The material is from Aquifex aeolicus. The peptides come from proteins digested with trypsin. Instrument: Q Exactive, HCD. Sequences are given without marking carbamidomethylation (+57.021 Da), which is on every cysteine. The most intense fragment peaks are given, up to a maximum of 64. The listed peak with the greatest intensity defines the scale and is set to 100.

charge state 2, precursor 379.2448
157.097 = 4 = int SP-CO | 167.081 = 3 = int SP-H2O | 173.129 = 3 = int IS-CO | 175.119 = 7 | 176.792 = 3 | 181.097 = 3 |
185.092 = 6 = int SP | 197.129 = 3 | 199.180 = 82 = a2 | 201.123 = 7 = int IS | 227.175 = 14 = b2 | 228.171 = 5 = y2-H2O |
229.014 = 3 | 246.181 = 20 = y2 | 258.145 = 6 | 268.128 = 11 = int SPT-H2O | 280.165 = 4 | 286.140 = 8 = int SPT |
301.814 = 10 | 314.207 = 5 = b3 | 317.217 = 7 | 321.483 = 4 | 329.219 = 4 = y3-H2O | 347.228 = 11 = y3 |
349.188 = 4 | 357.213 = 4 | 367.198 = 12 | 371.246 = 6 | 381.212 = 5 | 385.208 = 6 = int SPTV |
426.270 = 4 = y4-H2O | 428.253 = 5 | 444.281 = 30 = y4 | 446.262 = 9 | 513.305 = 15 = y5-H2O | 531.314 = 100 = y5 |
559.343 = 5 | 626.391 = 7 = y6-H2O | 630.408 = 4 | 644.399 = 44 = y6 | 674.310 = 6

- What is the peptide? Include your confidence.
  {"IISPTVK": 0.99}

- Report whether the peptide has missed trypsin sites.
  No site was missed.

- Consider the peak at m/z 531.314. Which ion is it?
  The annotation at m/z 531.314 is y5, which stands for the last 5 residues (SPTVK), charge 1+.

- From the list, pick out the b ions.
  b2 and b3.